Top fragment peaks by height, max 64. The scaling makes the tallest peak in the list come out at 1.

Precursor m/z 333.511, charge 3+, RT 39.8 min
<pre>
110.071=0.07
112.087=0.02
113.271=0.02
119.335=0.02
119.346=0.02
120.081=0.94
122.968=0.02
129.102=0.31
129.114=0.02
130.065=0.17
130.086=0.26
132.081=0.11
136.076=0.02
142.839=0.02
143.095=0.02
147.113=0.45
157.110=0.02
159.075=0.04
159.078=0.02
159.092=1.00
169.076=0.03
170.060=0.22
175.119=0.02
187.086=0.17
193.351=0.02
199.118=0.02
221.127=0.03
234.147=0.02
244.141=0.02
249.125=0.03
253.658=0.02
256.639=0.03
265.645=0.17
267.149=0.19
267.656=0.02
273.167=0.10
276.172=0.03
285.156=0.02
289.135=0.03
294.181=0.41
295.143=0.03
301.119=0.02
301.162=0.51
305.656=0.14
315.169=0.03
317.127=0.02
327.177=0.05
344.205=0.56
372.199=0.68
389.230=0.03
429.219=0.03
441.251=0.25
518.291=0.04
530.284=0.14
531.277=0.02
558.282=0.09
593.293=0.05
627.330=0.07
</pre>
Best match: RSGAWFFK
How sure: firm, 99%
Other candidates: n/a
Calculated mass: 997.5134 Da
Cleavages seen: 6 of 7
What each peak is: 147.113: y_1, 294.181: y_2, 441.251: y_3, 221.127: y_3²⁺, 627.330: y_4, 244.141: b_2, 301.162: b_3, 372.199: b_4, 558.282: b_5, 129.102: y_1-H2O, 130.086: y_1-NH3, 276.172: y_2-H2O, 305.656: y_4-NH3²⁺, 129.114: a_1, 273.167: a_3, 344.205: a_4, 530.284: a_5, 267.149: internal FF-CO, 295.143: internal FF, 112.087: imm(R-NH3), 120.081: imm(F), 159.092: imm(W)

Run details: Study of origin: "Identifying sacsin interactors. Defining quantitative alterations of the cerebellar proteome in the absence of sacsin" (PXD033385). Species listed for the study: Homo sapiens and Mus musculus. The enzyme used for digestion was trypsin. Fragmentation method: HCD.